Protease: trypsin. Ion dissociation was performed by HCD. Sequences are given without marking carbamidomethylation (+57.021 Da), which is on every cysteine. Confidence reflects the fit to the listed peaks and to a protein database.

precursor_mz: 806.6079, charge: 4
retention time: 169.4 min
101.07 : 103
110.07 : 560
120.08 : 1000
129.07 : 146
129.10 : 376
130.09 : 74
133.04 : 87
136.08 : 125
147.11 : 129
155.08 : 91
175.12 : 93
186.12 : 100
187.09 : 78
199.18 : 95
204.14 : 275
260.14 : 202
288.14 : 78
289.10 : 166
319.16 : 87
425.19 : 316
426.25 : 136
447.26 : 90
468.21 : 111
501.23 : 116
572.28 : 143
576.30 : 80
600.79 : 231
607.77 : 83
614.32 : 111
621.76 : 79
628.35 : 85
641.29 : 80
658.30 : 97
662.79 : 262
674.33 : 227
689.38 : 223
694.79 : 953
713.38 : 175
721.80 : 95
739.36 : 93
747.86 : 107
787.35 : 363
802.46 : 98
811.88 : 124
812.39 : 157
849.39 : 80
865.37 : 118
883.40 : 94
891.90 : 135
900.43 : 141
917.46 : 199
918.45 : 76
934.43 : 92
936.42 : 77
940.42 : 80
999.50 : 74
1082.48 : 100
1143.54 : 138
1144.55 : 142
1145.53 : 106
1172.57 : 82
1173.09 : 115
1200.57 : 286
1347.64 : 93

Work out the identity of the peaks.
147.11	y1
204.14	y2
319.16	y3
447.26	y4
576.30	y5
917.46	y8
1143.54	y10
572.28	y10^2
1200.57	y11
600.79	y11^2
1347.64	y12
674.33	y12^2
747.86	y13^2
811.88	y15^2
891.90	y16^2
288.14	b2
425.19	b3
468.21	b7^2
1082.48	b8
621.76	b9^2
865.37	b14^2
129.10	y1-H2O
130.09	y1-NH3
186.12	y2-H2O
900.43	y8-NH3
883.40	y16-NH3^2
260.14	a2
129.07	int(GA)
155.08	int(GP)
289.10	int(QC)
658.30	int(PEHFF)
101.07	imm(Q)
110.07	imm(H)
120.08	imm(F)
133.04	imm(C(cam))
812.39	y15^2 M+1
1144.55	y10 M+1

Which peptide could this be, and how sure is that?
TWHPEHFFCAQCGAFFGPEGFHEKDGK
Chance of being right: 99%
Competing matches: none close

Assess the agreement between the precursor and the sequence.
Calculation gives m/z 806.6039, hence an error of +5.0 ppm.

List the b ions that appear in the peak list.
b2, b3, b7, b8, b9 and b14.

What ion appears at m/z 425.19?
That peak, m/z 425.19, is b3: the first 3 residues (TWH), charge 1+.

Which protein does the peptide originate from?
Paxillin (PXN, P49023), residues 435 to 461.